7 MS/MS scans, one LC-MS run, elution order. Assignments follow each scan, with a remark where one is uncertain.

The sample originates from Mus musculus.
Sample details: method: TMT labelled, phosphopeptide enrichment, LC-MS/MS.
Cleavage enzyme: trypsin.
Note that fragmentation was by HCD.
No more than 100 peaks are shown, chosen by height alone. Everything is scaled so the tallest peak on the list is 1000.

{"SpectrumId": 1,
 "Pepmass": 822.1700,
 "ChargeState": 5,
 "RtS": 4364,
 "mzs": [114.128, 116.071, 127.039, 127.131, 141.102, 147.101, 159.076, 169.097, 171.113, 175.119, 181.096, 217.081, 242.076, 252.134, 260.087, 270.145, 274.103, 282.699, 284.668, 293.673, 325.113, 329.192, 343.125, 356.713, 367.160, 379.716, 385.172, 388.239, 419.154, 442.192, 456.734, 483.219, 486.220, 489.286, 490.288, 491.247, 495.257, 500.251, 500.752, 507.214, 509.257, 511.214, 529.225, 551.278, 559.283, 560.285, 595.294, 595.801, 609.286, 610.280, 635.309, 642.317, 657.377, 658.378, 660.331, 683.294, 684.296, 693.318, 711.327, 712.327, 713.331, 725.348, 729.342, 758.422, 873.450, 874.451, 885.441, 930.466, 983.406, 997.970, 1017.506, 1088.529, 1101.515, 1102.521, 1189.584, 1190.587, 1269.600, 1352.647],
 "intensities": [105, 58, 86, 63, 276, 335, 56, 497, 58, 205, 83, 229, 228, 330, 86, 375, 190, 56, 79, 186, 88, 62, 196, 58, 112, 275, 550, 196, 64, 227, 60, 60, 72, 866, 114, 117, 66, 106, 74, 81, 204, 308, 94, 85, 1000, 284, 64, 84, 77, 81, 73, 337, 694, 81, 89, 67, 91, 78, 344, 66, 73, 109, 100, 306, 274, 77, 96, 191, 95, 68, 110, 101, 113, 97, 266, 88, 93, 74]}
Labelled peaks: 175.119 = y1+ | 559.283 = y5+ | 983.406 = y9+ | 684.296 = y13++ | 388.239 = b2+ | 489.286 = b3+ | 657.377 = b5+ | 758.422 = b6+ | 873.450 = b7+ | 930.466 = b8+ | 1017.506 = b9+ | 1088.529 = b10+ | 1189.584 = b11+ | 642.317 = y6-H3PO4+ | 885.441 = y9-H3PO4+ | 1101.515 = y11-H3PO4+ | 1269.600 = y13-H3PO4+ | 635.309 = y13-H3PO4++ | 141.102 = internal PA-CO | 159.076 = internal SA | 169.097 = internal PA | 217.081 = internal TD | 242.076 = internal DGS-H2O | 252.134 = internal ATP-H2O | 260.087 = internal DGS | 270.145 = internal ATP | 274.103 = internal TDG | 385.172 = internal PATD | 442.192 = internal PATDG | 529.225 = internal PATDGS | 127.131 = tag reporter | 490.288 = b3+ M+1 | 560.285 = y5+ M+1 | 658.378 = b5+ M+1 | 874.451 = b7+ M+1 | 1102.521 = y11-H3PO4+ M+1 | 1190.587 = b11+ M+1
Suggested sequence: (tmt)-SATPATDGSATPATDGSVTPATDGSIT(ph)PATDGSVT(ph)PATDR (confidence 0.25); else (tmt)-SATPATDGSATPATDGSVTPATDGSIT(ph)PATDGS(ph)VTPATDR (confidence 0.15); else (tmt)-SATPATDGSATPATDGSVT(ph)PATDGSITPATDGSVT(ph)PATDR (confidence 0.15); else (tmt)-SATPATDGSATPATDGSVT(ph)PATDGSITPATDGS(ph)VTPATDR (confidence 0.05)
The site of the modification is ambiguous.

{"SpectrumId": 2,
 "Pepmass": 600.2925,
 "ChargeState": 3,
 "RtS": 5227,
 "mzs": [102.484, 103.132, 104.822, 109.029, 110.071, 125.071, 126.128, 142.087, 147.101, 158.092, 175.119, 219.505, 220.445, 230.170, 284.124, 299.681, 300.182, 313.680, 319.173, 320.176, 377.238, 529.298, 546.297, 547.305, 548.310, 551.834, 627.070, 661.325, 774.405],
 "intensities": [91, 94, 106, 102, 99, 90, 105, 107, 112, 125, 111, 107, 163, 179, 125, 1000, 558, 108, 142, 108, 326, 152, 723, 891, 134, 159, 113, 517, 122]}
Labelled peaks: 175.119 = y1+ | 319.173 = y3+ | 546.297 = y6+ | 661.325 = y7+ | 774.405 = y8+ | 377.238 = b1+ | 158.092 = y1-NH3+ | 547.305 = b3-H3PO4+ | 284.124 = internal PGE | 230.170 = cleaved tag | 126.128 = tag reporter | 548.310 = b3-H3PO4+ M+1
Suggested sequence: (tmt)-FST(ph)PPGELDGGISGR (confidence 0.70); else (tmt)-FS(ph)TPPGELDGGISGR (confidence 0.25)
The site of the modification is ambiguous.

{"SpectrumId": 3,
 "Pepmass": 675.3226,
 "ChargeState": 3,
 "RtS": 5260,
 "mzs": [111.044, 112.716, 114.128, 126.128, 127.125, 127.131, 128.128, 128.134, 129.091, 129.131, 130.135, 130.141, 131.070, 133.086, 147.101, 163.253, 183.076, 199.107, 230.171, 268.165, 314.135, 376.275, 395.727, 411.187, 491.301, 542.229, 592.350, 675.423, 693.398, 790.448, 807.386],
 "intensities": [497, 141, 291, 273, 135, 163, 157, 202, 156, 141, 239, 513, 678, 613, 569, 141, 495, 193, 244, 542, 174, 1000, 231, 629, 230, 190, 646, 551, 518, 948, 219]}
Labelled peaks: 376.275 = y1+ | 491.301 = y2+ | 592.350 = y3+ | 693.398 = y4+ | 790.448 = y5+ | 395.727 = y5++ | 183.076 = b2-H2O+ | 807.386 = b8-H3PO4+ | 199.107 = internal PT | 314.135 = internal PTD | 411.187 = internal PPTD | 542.229 = internal PPTDM | 230.171 = cleaved tag | 126.128 = tag reporter | 127.125 = tag reporter | 127.131 = tag reporter | 128.128 = tag reporter | 128.134 = tag reporter | 129.131 = tag reporter | 130.135 = tag reporter | 130.141 = tag reporter
Suggested sequence: (ac)-SALT(ph)PPTDMPTPTTDK(tmt) (confidence 0.55); else (ac)-S(ph)ALTPPTDMPTPTTDK(tmt) (confidence 0.20); else (ac)-SALTPPTDMPT(ph)PTTDK(tmt) (confidence 0.05); else (ac)-SALTPPT(ph)DMPTPTTDK(tmt) (confidence 0.05)
The site of the modification is ambiguous.

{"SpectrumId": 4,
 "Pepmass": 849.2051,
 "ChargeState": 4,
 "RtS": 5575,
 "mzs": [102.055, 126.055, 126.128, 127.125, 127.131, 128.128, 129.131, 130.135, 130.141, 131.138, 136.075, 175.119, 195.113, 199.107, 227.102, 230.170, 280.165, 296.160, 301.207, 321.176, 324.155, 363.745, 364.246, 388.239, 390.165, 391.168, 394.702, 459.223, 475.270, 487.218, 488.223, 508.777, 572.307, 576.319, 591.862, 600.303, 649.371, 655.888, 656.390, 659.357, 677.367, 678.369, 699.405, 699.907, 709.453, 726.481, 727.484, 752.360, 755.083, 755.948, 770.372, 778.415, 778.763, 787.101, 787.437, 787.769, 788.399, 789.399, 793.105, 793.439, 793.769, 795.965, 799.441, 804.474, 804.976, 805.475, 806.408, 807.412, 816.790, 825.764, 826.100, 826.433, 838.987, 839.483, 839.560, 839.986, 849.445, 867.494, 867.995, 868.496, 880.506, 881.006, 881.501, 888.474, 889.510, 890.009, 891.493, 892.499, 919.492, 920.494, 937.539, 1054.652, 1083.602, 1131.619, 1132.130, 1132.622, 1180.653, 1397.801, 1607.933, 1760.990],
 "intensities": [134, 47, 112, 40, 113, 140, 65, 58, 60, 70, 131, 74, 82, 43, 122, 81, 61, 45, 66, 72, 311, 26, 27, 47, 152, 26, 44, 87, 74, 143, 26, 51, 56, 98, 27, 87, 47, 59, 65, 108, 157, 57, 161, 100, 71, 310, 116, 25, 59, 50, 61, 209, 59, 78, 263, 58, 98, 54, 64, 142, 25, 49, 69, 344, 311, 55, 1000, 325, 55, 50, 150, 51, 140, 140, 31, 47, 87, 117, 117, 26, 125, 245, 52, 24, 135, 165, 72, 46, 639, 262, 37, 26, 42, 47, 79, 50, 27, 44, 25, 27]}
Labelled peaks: 175.119 = y1+ | 726.481 = y4+ | 363.745 = y4++ | 839.560 = y5+ | 1054.652 = y7+ | 591.862 = y8++ | 655.888 = y9++ | 1397.801 = y10+ | 699.405 = y10++ | 755.948 = y11++ | 1607.933 = y12+ | 804.474 = y12++ | 825.764 = y19+++ | 301.207 = b1+ | 388.239 = b2+ | 475.270 = b3+ | 576.319 = b4+ | 677.367 = b5+ | 806.408 = b6+ | 919.492 = b7+ | 709.453 = y4-NH3+ | 795.965 = y12-NH3++ | 838.987 = y13-H3PO4++ | 889.510 = y14-H3PO4++ | 659.357 = b5-H2O+ | 788.399 = b6-H2O+ | 649.371 = a5+ | 778.415 = a6+ | 891.493 = a7+ | 195.113 = internal PP | 199.107 = internal PE-CO | 227.102 = internal PE | 324.155 = internal PPE | 390.165 = internal PEY | 487.218 = internal PPEY | 600.303 = internal PPEYL | 102.055 = E immonium | 136.075 = Y immonium | 230.170 = cleaved tag | 126.128 = tag reporter | 127.125 = tag reporter | 127.131 = tag reporter | 128.128 = tag reporter | 129.131 = tag reporter | 130.135 = tag reporter | 130.141 = tag reporter | 131.138 = tag reporter | 391.168 = internal PEY M+1 | 488.223 = internal PPEY M+1 | 656.390 = y9++ M+1 | 678.369 = b5+ M+1 | 699.907 = y10++ M+1 | 727.484 = y4+ M+1 | 789.399 = b6-H2O+ M+1 | 804.976 = y12++ M+1 | 805.475 = y12++ M+2 | 807.412 = b6+ M+1 | 839.483 = y13-H3PO4++ M+1 | 839.986 = y13-H3PO4++ M+2 | 890.009 = y14-H3PO4++ M+1 | 892.499 = a7+ M+1 | 920.494 = b7+ M+1
Suggested sequence: (tmt)-ASSTTELPPEYLTS(ph)PLSQQSQLPPK(tmt)R (confidence 0.90)
Modified residues: a TMT 6/10/11-plex tag on the N-terminus, phosphorylation on S14 and a TMT 6/10/11-plex tag on K25
Theoretical neutral mass: 3392.7634 Da
Matched intensity: 74%

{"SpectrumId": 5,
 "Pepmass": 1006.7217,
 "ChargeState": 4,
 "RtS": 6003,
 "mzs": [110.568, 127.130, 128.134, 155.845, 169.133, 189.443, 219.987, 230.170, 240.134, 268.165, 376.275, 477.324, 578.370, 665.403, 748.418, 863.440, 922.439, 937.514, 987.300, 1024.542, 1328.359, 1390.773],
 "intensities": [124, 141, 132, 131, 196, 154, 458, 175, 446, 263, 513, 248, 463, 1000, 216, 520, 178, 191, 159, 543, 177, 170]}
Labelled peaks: 376.275 = y1+ | 477.324 = y2+ | 578.370 = y3+ | 665.403 = y4+ | 937.514 = y7+ | 1024.542 = y8+ | 1390.773 = y12+ | 748.418 = b5+ | 863.440 = b6+ | 240.134 = internal PAA | 268.165 = internal APV | 230.170 = cleaved tag | 127.130 = tag reporter | 128.134 = tag reporter
Suggested sequence: (tmt)-AGNLYDIS(ph)EDNS(ph)LQELDQPAAPVAVSSNASTTK(tmt) (confidence 0.90)
Modified residues: a TMT 6/10/11-plex tag on the N-terminus, phosphorylation on S8, phosphorylation on S12 and a TMT 6/10/11-plex tag on K33
Theoretical neutral mass: 4022.8805 Da
Matched intensity: 76%
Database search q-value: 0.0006

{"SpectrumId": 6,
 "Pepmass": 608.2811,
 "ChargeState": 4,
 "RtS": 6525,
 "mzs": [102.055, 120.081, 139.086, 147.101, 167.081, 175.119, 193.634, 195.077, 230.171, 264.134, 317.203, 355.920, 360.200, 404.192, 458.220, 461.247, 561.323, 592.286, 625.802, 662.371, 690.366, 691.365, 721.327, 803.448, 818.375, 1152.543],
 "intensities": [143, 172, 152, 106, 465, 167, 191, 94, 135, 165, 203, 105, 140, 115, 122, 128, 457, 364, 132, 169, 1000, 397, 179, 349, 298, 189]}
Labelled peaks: 175.119 = y1+ | 360.200 = y3+ | 461.247 = y4+ | 592.286 = y5+ | 721.327 = y6+ | 818.375 = y7+ | 458.220 = y8++ | 317.203 = b1+ | 561.323 = b3+ | 690.366 = b4+ | 803.448 = b5+ | 1152.543 = y11-H3PO4+ | 662.371 = a4+ | 102.055 = E immonium | 120.081 = F immonium | 230.171 = cleaved tag | 691.365 = b4+ M+1
Suggested sequence: (tmt)-SPFEIIS(ph)PPAS(ph)PPEMTGQR (confidence 0.99)
Modified residues: a TMT 6/10/11-plex tag on the N-terminus, phosphorylation on S7 and phosphorylation on S11
Theoretical neutral mass: 2429.0942 Da
Matched intensity: 75%
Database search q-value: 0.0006

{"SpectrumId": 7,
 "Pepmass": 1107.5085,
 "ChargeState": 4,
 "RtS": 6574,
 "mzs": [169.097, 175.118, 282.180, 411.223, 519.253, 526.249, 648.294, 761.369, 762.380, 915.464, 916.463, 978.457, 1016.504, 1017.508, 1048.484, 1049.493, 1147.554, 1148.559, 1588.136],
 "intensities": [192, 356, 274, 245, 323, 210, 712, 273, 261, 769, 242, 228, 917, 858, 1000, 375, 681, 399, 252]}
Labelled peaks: 175.118 = y1+ | 519.253 = y4+ | 648.294 = y5+ | 761.369 = y6+ | 1048.484 = y9+ | 1147.554 = y10+ | 915.464 = b6+ | 1016.504 = b7+ | 169.097 = internal PA | 282.180 = internal PAL | 411.223 = internal PALE | 526.249 = internal PALED | 916.463 = b6+ M+1 | 1017.508 = b7+ M+1 | 1049.493 = y9+ M+1 | 1148.559 = y10+ M+1
Suggested sequence: (tmt)-IEENAETPALEDSLSS(ph)PLESQQQC(cam)WQVATDIENTER (confidence 0.35); else (tmt)-IEENAETPALEDS(ph)LSSPLESQQQC(cam)WQVATDIENTER (confidence 0.10); else (tmt)-IEENAETPALEDSLSSPLES(ph)QQQC(cam)WQVATDIENTER (confidence 0.10); else (tmt)-IEENAETPALEDSLS(ph)SPLESQQQC(cam)WQVATDIENTER (confidence 0.10)
The site of the modification is ambiguous.